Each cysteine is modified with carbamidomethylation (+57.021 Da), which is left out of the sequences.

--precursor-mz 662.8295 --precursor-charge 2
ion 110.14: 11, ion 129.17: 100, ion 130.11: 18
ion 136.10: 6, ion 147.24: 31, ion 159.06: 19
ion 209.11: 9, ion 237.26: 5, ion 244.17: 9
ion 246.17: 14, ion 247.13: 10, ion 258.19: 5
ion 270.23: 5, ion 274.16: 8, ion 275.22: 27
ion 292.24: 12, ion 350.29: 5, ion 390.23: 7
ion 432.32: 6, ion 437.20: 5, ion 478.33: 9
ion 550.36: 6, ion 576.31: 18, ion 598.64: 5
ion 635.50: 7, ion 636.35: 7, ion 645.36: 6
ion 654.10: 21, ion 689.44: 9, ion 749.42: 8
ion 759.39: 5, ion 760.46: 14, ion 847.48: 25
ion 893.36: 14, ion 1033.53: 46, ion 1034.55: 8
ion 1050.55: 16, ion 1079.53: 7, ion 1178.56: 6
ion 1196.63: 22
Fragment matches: 147.24 -> y_1 +K; 246.17 -> y_2 +V; 432.32 -> y_3 +W; 1196.63 -> y_10; 893.36 -> b_8; 1079.53 -> b_9 +W; 129.17 -> y_1-H2O; 654.10 -> p-H2O++; 136.10 -> imm Y; 159.06 -> imm W
Peptide: KGETYNEAWVK, probability 0.60; alternatively KGTEYNEAWVK, probability 0.30
More than one peptide fits the precursor and some of the fragments.
Precursor neutral mass: 1323.644 Da

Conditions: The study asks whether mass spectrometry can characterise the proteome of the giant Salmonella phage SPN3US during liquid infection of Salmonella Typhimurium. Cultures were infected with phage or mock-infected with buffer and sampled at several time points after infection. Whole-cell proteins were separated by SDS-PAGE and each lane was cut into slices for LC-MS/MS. Sample details: organism: Salmonella enterica serovar Typhimurium; material: cells; medium: M9CA medium with glucose. The digest was prepared with trypsin. The instrument used was Orbitrap Fusion Lumos. Expect fragment mass errors of up to 0.5 m/z.